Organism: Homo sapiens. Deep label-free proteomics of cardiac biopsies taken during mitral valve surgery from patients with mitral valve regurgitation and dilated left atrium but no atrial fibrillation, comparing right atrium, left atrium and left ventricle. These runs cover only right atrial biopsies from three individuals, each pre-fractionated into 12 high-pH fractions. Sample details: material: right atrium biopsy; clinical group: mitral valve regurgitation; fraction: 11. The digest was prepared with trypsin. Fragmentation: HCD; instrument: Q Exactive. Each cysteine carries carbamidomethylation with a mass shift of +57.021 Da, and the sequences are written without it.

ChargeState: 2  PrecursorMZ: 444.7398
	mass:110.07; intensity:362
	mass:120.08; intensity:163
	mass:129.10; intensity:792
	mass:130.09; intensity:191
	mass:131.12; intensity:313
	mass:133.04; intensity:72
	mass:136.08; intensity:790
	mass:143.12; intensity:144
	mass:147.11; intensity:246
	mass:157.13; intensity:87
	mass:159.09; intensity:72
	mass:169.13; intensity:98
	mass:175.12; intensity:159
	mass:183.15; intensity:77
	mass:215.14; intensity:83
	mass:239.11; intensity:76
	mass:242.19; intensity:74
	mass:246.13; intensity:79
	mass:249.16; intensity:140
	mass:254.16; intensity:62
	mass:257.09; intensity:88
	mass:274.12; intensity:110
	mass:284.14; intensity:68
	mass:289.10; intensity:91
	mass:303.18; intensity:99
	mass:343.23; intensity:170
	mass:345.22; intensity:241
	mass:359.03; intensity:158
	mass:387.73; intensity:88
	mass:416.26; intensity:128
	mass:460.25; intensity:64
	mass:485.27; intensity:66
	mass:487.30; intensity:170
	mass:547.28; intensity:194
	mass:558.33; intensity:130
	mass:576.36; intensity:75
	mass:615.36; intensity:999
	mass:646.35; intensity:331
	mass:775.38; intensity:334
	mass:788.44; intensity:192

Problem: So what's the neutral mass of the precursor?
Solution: Using (m/z − 1.00728) × 2, the mass is 887.465 Da.

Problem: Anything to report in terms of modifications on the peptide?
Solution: Negative.

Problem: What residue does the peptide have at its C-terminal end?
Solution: Residue: arginine (R).

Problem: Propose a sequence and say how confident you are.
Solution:
* LCGAALGAR (confidence 99%)

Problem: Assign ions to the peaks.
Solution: y1 175.12 | y3 303.18 | y4 416.26 | y5 487.30 | y6 558.33 | y7 615.36 | y8 775.38 | b2 274.12 | a2 246.13 | internal-CGA 289.10 | imm C(cam) 133.04

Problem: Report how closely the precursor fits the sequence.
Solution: The calculated m/z comes out at 444.7396, for an error of +0.4 ppm.

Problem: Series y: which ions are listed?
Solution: y1, y3, y4, y5, y6, y7 and y8.

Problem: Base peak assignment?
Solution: Peak m/z 615.36 -> y7: the last 7 residues (GAALGAR), charge 1+.